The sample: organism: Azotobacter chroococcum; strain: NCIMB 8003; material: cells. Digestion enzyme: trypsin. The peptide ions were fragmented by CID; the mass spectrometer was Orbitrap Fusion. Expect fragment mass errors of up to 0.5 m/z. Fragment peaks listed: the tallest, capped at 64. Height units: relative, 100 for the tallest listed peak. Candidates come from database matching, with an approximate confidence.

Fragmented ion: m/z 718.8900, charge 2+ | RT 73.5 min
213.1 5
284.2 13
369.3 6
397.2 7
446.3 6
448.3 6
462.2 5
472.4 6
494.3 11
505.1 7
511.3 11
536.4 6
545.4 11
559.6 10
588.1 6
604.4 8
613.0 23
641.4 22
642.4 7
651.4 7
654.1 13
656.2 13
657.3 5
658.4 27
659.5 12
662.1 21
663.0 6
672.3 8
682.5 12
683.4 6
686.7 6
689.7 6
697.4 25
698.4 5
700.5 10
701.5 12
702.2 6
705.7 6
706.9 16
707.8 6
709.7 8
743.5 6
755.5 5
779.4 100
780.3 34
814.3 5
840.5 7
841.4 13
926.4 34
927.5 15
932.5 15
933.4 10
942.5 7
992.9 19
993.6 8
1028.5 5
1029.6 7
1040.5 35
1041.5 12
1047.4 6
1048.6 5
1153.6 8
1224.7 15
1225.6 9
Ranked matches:
1. VIALNFPSFTDGR [very strong]
Formula: C66H101N17O19
Theoretical neutral mass: 1435.7460 Da
Share of listed intensity explained: 55%
Cleavages seen: 7 of 12
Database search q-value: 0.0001
Observed mass: 1435.765 Da
Fragment matches: 213.1 is b2, 284.2 is b3, 369.3 is a4, 397.2 is b4, 448.3 is y4, 494.3 is b5-NH3, 511.3 is b5, 613.0 is y11++, 641.4 is b6-NH3, 642.4 is b6-NH3 isotope, 658.4 is b6, 659.5 is b6 isotope, 682.5 is y6, 683.4 is y6 isotope, 755.5 is b7, 779.4 is y7, 780.3 is y7 isotope, 926.4 is y8, 927.5 is y8 isotope, 1040.5 is y9, 1041.5 is y9 isotope, 1153.6 is y10, 1224.7 is y11, 1225.6 is y11 isotope